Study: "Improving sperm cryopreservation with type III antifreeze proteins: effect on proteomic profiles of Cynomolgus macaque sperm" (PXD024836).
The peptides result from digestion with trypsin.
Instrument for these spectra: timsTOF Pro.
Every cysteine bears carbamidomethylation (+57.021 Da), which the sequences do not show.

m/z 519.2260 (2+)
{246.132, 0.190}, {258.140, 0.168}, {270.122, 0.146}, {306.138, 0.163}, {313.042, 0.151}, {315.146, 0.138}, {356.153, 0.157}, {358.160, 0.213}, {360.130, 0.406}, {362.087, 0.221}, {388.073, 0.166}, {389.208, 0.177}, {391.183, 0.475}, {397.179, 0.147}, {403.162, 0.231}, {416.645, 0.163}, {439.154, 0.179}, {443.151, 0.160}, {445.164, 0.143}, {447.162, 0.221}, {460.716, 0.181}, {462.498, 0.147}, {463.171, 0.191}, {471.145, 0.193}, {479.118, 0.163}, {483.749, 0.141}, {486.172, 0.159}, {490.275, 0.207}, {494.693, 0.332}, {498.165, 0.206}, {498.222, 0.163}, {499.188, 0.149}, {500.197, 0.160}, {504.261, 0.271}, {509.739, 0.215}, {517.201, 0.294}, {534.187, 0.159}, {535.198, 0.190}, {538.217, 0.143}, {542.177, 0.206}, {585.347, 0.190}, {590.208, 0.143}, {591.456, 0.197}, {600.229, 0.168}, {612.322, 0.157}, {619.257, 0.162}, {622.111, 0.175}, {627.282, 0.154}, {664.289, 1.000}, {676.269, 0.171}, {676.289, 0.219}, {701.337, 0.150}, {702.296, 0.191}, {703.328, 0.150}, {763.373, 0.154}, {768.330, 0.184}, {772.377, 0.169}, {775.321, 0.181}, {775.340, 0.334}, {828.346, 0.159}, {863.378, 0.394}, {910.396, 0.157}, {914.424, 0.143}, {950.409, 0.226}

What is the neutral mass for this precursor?
Result 1036.437 Da; calc: (m/z − 1.00728) × 2.

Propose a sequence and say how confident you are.
#1 SSAQCIDEK - confident

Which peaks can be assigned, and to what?
y3+ at 391.183 | y4+ at 504.261 | y5+ at 664.289 | y7+ at 863.378 | y8+ at 950.409 | b5+ at 534.187 | y2-H2O+ at 258.140 | y6-NH3+ at 775.321 | b4-H2O+ at 356.153 | internal AQC at 360.130 | internal SAQC at 447.162 | internal QCID at 517.201

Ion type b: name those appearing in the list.
b5.